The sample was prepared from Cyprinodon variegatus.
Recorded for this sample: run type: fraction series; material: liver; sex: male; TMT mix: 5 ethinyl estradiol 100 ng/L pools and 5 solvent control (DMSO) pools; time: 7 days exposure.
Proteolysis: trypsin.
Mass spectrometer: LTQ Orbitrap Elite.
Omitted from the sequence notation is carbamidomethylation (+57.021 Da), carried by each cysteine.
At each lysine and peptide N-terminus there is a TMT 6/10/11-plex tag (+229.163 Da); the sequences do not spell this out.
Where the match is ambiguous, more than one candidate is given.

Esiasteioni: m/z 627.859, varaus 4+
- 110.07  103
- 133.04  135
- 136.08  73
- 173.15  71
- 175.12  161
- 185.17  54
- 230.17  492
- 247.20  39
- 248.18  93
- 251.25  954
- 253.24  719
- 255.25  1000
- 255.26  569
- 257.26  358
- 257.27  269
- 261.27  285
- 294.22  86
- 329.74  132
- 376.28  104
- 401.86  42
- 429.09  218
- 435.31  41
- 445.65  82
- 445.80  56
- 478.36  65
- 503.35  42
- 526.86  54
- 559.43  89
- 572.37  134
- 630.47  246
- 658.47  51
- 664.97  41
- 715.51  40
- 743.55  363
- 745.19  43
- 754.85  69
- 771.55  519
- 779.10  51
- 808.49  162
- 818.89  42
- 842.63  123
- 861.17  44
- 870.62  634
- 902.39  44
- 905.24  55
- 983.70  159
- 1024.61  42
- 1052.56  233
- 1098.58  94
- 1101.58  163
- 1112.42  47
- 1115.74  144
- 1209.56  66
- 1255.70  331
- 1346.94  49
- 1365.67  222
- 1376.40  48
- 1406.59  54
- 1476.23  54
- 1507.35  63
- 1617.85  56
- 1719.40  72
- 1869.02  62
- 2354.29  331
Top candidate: KAIVICPTDEDFKER
Assignment confidence: confident
Calculated monoisotopic mass: 2507.4026 Da; Backbone bonds with an ion: 9 of 14; Residues whose order the peaks leave open: P7-D9, E10-D11, F12-E14
Fragment ions: y1 (175.12), y4 (808.49), y6 (1052.56), b1++ (294.22), b2 (658.47), b2++ (329.74), b3 (771.55), b4 (870.62), b5 (983.70), b6++ (572.37), y10-NH3++ (754.85), a1 (559.43), a2 (630.47), a3 (743.55), a4 (842.63), imm. C(cam) (133.04), whole tag (230.17)